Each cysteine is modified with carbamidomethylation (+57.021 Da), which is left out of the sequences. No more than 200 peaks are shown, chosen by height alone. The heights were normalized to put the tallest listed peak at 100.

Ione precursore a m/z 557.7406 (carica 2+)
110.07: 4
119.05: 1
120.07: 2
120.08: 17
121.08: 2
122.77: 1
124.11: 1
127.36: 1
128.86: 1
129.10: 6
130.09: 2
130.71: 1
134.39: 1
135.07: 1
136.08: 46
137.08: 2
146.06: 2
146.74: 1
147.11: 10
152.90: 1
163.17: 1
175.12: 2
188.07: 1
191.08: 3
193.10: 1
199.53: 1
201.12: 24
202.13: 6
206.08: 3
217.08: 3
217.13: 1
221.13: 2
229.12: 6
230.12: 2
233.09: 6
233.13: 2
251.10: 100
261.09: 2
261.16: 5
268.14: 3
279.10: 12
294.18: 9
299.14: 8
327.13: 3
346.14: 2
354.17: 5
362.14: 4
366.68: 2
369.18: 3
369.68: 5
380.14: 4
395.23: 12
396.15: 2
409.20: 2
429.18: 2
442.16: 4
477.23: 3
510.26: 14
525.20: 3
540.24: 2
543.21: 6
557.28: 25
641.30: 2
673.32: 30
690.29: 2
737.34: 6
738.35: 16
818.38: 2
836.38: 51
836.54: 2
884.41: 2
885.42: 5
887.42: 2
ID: DYYYDTFK
Confidence in the match: near certain, 99%
Mods: none
Molecular formula: C54H67N9O17
Calculated monoisotopic mass: 1113.4655 Da
Matched intensity: 66%
Cleavages seen: 6 of 7
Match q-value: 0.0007
Precursor neutral mass: 1113.467 Da
Stretches of unproven order: D1-Y2
Peaks accounted for: 251.10 a2; 836.38 y6; 136.08 imm. Y; 673.32 y5; 120.08 imm. F; 510.26 y4; 395.23 y3; 279.10 b2; 147.11 y1; 294.18 y2; 299.14 int YY-CO; 129.10 y1-H2O; 543.21 int YYDT; 442.16 b3; 380.14 int YDT; 362.14 int YDT-H2O; 217.08 int DT; 327.13 int YY; 130.09 y1-NH3; 818.38 y6-H2O; 121.08 imm. F iso1; 261.09 b2-H2O; 137.08 imm. Y iso1

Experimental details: Proteins were proteolysed with trypsin. Spectrometer: Orbitrap Fusion Lumos.